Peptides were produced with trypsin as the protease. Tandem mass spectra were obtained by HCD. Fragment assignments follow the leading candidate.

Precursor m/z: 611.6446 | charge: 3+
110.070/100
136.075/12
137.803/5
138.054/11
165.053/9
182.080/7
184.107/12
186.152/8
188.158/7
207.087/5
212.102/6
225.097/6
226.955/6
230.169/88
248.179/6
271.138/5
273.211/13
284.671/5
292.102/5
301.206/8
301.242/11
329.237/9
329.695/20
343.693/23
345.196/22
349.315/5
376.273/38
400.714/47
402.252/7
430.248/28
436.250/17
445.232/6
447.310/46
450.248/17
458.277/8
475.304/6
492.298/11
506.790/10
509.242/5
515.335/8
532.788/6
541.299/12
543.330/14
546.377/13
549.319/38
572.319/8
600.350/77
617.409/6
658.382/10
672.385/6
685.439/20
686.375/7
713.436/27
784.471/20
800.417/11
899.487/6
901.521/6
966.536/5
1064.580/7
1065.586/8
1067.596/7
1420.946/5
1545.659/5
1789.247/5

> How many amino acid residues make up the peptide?
Number of residues: 14.

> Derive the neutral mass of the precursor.
1831.912 Da, calculated as (m/z − 1.00728) × 3.

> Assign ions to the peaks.
y(1) 182.080 | b(1) 329.237 | b(2) 492.298 | b(3) 549.319 | b(4) 686.375 | b(4)^2+ 343.693 | b(5) 800.417 | b(5)^2+ 400.714 | b(6) 899.487 | b(6)^2+ 450.248 | b(7)^2+ 506.790 | b(8)-H2O^2+ 541.299 | a(1) 301.242 | a(4) 658.382 | Imm-H 110.070 | Imm-Y 136.075 | cleaved tag 230.169

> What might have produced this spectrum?
[+229.1629]-VYGHNVISHNGMIY
Estimated confidence: 99%
Runners-up: none close

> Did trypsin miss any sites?
Missed cleavages: none.

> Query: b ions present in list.
b1, b2, b3, b4, b5, b6 and b7.

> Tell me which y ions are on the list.
y1.

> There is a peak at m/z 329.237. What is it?
m/z 329.237: b(1), the first residue (V), charge 1+.